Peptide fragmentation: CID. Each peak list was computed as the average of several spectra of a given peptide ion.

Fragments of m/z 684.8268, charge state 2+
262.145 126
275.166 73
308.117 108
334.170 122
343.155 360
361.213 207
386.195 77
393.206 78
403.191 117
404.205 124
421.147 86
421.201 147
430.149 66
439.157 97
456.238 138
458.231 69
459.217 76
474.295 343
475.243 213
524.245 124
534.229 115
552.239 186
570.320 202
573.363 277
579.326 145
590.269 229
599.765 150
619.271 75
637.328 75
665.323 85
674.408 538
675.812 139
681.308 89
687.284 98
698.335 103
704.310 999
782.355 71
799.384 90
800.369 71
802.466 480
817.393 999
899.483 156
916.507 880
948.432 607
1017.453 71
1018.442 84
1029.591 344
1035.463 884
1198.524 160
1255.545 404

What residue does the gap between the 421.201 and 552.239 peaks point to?
Here the gap is 131.038, a match for methionine (M) with its residue mass of 131.040.

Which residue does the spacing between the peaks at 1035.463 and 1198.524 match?
The distance between the peaks is 163.061, which fits the residue mass of tyrosine (Y), 163.063.

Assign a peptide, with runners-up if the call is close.
IGYSMINDAEQK
Reliability: high

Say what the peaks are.
275.166 [y2 +QK]; 404.205 [y3 +E]; 475.243 [y4 +A]; 590.269 [y5 +D]; 704.310 [y6 +N]; 817.393 [y7 +I]; 948.432 [y8 +M]; 1035.463 [y9 +S]; 1198.524 [y10 +Y]; 599.765 [y10++]; 1255.545 [y11 +G]; 334.170 [b3 +IGY]; 421.201 [b4 +S]; 552.239 [b5 +M]; 665.323 [b6 +I]; 386.195 [y3-H2O]; 687.284 [y6-NH3]; 799.384 [y7-H2O]; 800.369 [y7-NH3]; 1017.453 [y9-H2O]; 1018.442 [y9-NH3]; 619.271 [y11-H2O++]; 403.191 [b4-H2O]; 534.229 [b5-H2O]; 393.206 [a4]; 524.245 [a5]; 637.328 [a6]; 675.812 [parent-H2O++]; 308.117 [int GYS]; 343.155 [int IND]; 430.149 [int NDAE]; 439.157 [int GYSM]

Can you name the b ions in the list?
b3, b4, b5 and b6.

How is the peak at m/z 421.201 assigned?
Peak at m/z 421.201, assigned b4: the first 4 residues (IGYS), charge 1+.

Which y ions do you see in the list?
y2, y3, y4, y5, y6, y7, y8, y9, y10 and y11.

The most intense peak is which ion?
m/z 817.393, ion y7, the last 7 residues (INDAEQK), charge 1+.